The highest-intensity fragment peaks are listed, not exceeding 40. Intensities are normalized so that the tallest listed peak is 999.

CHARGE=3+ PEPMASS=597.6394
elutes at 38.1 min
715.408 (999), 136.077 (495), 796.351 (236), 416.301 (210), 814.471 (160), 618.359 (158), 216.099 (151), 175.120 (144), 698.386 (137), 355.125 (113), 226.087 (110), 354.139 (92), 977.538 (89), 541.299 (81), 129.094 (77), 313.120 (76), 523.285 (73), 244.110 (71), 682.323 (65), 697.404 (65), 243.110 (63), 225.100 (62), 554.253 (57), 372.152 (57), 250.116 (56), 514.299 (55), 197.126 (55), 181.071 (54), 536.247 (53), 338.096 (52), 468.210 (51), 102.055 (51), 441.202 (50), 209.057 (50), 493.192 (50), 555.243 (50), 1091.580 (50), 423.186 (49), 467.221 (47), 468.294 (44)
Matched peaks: y1 +R at 175.120, y3 +KL at 416.301, y5 +SD at 618.359, y6 +P at 715.408, y7 +V at 814.471, y8 +Y at 977.538, y9 +N at 1091.580, b2 +QN at 243.110, b3 +E at 372.152, y4-NH3 at 514.299, y6-H2O at 697.404, y6-NH3 at 698.386, b2-H2O at 225.100, b3-H2O at 354.139, b3-NH3 at 355.125, b4-H2O at 467.221, b4-NH3 at 468.210, b5-H2O at 554.253, b5-NH3 at 555.243, b6-H2O at 682.323, b7-H2O at 796.351, SQ internal at 216.099, PSDKL internal at 541.299, E immonium at 102.055, Y immonium at 136.077
Interpretation: QNEISQNYVPSDKLR
Confidence in the match: confident, 99%
Mods: none
Molecular formula: C76H123N23O27
Monoisotopic mass: 1789.8959 Da
Bonds covered: 9 of 14
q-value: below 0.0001
Protein: Tubulin-like protein (Cgl2723, Q8NM57)

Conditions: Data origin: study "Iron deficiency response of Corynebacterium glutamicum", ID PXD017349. Species sampled: Corynebacterium glutamicum ATCC 13032. Sample conditions: strain: ATCC 13032; genotype: wild type; material: cells; medium: glucose minimal medium; time: late exponential phase; treatment: regular iron; dose: 36 µM iron. The protease here was trypsin. MS/MS acquired on TripleTOF 6600.